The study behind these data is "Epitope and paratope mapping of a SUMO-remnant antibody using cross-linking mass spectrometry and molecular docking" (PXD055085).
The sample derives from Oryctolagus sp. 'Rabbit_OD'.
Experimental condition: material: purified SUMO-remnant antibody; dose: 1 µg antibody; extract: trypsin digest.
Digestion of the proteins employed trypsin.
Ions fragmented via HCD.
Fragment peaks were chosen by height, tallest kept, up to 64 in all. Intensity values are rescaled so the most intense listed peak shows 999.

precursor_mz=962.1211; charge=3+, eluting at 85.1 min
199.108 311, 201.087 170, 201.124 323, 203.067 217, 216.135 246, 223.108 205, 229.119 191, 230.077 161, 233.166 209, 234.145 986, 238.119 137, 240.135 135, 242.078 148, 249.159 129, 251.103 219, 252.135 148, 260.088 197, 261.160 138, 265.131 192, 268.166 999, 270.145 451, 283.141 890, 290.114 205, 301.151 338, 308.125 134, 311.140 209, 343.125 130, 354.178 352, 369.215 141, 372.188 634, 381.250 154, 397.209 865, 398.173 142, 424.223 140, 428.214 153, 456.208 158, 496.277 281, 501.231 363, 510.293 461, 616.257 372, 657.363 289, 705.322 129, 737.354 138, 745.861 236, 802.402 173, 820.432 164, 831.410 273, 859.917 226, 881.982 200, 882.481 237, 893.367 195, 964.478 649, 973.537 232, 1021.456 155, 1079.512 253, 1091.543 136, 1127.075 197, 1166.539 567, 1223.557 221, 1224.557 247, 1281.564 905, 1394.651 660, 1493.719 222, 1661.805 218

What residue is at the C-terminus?
Lysine (K)

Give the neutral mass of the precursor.
Result 2883.341 Da; calc: (m/z − 1.00728) × 3.

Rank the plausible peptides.
N(deam)GKAEDNYKTTPAVLDSDGSYFLYSK - 98%

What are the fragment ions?
* 268.17 = int. PAV
* 234.15 = y2
* 1281.56 = y11
* 283.14 = b3-H2O
* 397.21 = y3
* 1394.65 = y12
* 964.48 = y8
* 372.19 = b4
* 1166.54 = y10
* 510.29 = y4
* 270.15 = int. TPA
* 616.26 = b6
* 501.23 = b5
* 354.18 = b4-H2O
* 301.15 = b3
* 201.12 = int. LD-CO
* 199.11 = y3 2+
* 657.36 = y5
* 496.28 = int. PAVLD
* 831.41 = y15 2+
* 1079.51 = y9
* 1224.56 = b11 13C
* 216.14 = y2-H2O
* 745.86 = b14 2+
* 859.92 = b16 2+
* 1493.72 = y13
* 1223.56 = b11
* 251.10 = int. SY
* 1661.81 = y15
* 203.07 = int. DS
* 311.14 = int. YF
* 233.17 = int. FL-CO
* 290.11 = int. GSY-H2O
* 223.11 = int. SY-CO
* 260.09 = int. SDG
* 893.37 = b8
* 229.12 = int. LD
* 802.40 = b15 2+
* 201.09 = int. AE
* 820.43 = y6
* 230.08 = int. DN
* 1021.46 = b9
* 381.25 = int. PAVL
* 252.14 = int. TPA-H2O
* 242.08 = int. SDG-H2O
* 398.17 = int. SYF
* 369.22 = int. TPAV
* 424.22 = int. YFL
* 261.16 = int. FL
* 737.35 = b14-NH3 2+
* 308.13 = int. GSY

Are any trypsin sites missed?
Uncut after K3 and K9; total 2.

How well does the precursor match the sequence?
Error in ppm: -1.2 (calculated m/z 962.1223).

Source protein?
Immunoglobulin heavy constant mu (IGHM, G1THZ6, Oryctolagus cuniculus), residues 274 to 299.

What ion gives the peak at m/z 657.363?
At m/z 657.363 the ion is y5, which denotes the last 5 residues (FLYSK), charge 1+.